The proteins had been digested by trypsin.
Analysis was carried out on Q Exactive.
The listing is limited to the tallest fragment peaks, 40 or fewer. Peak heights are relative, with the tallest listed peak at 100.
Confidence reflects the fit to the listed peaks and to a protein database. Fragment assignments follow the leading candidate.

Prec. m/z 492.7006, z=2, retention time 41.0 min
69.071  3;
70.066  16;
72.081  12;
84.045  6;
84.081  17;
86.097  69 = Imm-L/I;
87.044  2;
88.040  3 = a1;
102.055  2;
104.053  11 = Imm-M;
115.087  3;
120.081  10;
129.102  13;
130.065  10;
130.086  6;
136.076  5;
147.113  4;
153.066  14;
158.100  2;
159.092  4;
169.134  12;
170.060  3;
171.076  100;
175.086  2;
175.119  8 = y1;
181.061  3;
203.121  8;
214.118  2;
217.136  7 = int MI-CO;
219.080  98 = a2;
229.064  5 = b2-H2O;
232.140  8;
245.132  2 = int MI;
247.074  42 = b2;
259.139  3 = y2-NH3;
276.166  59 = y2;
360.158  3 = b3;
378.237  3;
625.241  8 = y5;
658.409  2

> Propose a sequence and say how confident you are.
DMIMCDTR - 0.95

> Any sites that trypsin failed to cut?
No missed cleavages.

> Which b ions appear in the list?
b2 and b3.